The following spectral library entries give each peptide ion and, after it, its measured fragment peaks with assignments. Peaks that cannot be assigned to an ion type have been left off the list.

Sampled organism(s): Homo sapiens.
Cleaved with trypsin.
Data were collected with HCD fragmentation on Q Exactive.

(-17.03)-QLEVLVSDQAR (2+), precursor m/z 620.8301
  x = 86.097 | rel_int = 6 | annotation = immonium L/I
  x = 102.055 | rel_int = 16 | annotation = immonium E
  x = 175.119 | rel_int = 9 | annotation = y1
  x = 185.165 | rel_int = 6 | annotation = internal VL-28
  x = 197.128 | rel_int = 12 | annotation = a2
  x = 201.123 | rel_int = 2 | annotation = internal EV-28
  x = 213.160 | rel_int = 7 | annotation = internal VL
  x = 225.123 | rel_int = 22 | annotation = b2
  x = 229.118 | rel_int = 6 | annotation = internal EV
  x = 246.155 | rel_int = 4 | annotation = y2
  x = 326.171 | rel_int = 8 | annotation = a3
  x = 354.165 | rel_int = 66 | annotation = b3
  x = 374.214 | rel_int = 23 | annotation = y3
  x = 425.239 | rel_int = 33 | annotation = a4
  x = 435.223 | rel_int = 4 | annotation = b4-18
  x = 453.234 | rel_int = 77 | annotation = b4
  x = 489.241 | rel_int = 14 | annotation = y4
  x = 559.248 | rel_int = 1 | annotation = y5-17
  x = 566.318 | rel_int = 19 | annotation = b5
  x = 576.273 | rel_int = 98 | annotation = y5
  x = 657.329 | rel_int = 3 | annotation = y6-18
  x = 658.314 | rel_int = 2 | annotation = y6-17
  x = 675.341 | rel_int = 100 | annotation = y6
  x = 788.425 | rel_int = 76 | annotation = y7
  x = 887.494 | rel_int = 10 | annotation = y8
Posterior probability: 99%